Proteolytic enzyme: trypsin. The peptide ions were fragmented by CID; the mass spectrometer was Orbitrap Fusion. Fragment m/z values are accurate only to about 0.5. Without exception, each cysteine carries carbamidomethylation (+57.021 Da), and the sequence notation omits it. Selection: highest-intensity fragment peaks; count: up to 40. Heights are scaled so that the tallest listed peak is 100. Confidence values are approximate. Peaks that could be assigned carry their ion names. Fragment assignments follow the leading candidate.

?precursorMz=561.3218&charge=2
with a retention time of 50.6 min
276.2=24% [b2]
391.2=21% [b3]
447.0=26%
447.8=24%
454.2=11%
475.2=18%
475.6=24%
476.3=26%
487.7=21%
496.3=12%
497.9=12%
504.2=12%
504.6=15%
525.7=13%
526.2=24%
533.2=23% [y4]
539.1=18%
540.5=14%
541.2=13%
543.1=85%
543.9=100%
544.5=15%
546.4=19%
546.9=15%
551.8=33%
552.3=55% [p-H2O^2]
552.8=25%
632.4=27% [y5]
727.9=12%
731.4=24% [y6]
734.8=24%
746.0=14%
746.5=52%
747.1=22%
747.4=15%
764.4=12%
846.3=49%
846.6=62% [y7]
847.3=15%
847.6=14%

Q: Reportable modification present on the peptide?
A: None to report.

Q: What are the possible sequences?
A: FKDVVSWLK
Confidence: firm, 99%

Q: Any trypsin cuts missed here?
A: 1 altogether: after K2.

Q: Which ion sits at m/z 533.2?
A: The peak at m/z 533.2 comes from y4, that is, the last 4 residues (SWLK), charge 1+.

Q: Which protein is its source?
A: Uncharacterized protein AT4g11790 (At4g11790, Q9T0E6), residues 103 to 111; number of other genes with the same peptide: 5.